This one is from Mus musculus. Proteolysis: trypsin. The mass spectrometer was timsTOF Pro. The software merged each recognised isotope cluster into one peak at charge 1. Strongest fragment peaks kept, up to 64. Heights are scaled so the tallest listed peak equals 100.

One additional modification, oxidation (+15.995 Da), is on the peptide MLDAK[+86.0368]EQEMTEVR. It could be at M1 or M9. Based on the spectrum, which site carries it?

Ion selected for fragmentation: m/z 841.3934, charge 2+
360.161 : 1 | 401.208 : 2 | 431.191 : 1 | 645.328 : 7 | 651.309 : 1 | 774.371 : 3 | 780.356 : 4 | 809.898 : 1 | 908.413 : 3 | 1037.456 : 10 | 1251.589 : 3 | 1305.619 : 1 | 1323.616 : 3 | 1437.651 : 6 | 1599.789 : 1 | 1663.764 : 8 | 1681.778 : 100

On the basis of b(5) at 645.328, y(8) at 1037.456 and y(11) at 1437.651, the site that fits is M9, not M1. The modification sits at M9, so the peptide is MLDAK[+86.0368]EQEM[+15.9949]TEVR.

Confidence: probable, 90%
Peak labels: {"360.161": "b(3)", "431.191": "b(4)", "645.328": "b(5)", "651.309": "y(5)", "774.371": "b(6)", "780.356": "y(6)", "908.413": "y(7)", "1037.456": "y(8)", "1251.589": "y(9)", "1437.651": "y(11)", "1681.778": "precursor"}